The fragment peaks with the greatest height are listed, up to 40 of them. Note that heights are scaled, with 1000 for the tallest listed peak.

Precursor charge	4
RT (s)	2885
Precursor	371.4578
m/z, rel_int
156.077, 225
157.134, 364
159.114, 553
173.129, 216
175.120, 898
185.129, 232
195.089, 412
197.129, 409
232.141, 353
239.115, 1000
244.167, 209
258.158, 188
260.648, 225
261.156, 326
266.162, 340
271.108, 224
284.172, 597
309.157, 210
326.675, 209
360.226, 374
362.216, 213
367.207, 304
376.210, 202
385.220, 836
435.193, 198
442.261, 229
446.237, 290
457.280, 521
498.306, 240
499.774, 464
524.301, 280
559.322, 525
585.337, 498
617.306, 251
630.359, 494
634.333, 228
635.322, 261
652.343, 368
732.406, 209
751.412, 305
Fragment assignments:
284.172: y2
385.220: y3
498.306: y4
585.337: y5
732.406: y6
652.343: b6
326.675: b6(2+)
751.412: b7
376.210: b7(2+)
446.237: b12(3+)
266.162: y2-H2O
367.207: y3-H2O
634.333: b6-H2O
635.322: b6-NH3
Likeliest peptide: KGHEISVFSITHK - 0.99
PTMs: none | Molecular formula: C67H107N19O19 | Calculated mass: 1481.7991 Da | Bonds covered: 7 of 12 | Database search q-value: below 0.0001 | Neutral mass: 1481.802 Da | Stretches of unproven order: K1-S6

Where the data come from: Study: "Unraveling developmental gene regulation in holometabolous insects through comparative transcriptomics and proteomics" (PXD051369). Species sampled: Bombyx mori. Protein cleavage by trypsin. MS/MS on Orbitrap Exploris 480, fragmentation by HCD.